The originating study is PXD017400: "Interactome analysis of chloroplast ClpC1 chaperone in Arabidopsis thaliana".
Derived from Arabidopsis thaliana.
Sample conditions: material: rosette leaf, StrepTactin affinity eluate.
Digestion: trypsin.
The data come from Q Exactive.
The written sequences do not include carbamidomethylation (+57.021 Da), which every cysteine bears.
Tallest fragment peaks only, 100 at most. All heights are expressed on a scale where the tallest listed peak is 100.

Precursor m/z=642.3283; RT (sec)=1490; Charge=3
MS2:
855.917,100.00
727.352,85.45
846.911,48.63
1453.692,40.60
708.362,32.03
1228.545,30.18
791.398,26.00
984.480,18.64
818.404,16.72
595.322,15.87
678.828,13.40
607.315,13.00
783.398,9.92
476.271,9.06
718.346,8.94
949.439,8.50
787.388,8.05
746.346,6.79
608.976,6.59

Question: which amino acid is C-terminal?
Residue: lysine (K).

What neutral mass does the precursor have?
The m/z less the proton mass (1.00728), all multiplied by 3, is 1923.963 Da.

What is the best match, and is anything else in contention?
TLEKPKEDEFTMELSK
Estimated confidence: very strong, 99%

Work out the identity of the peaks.
y(4) = 476.271, y(5) = 607.315, y(11)++ = 678.828, y(6) = 708.362, y(12)-H2O++ = 718.346, y(12)++ = 727.352, y(13)++ = 791.398, y(14)-H2O++ = 846.911, y(14)++ = 855.917, y(8) = 984.480, y(10) = 1228.545, y(12) = 1453.692

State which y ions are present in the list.
y4, y5, y6, y8, y10, y11, y12, y13 and y14.

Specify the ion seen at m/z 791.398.
That peak, m/z 791.398, is y(13)++: the last 13 residues (KPKEDEFTMELSK), charge 2+.

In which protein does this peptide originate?
Ubiquitin C-terminal hydrolase 13 (UBP13, Q84WU2), residues 807 to 822; the same sequence is also encoded elsewhere (other genes: 3).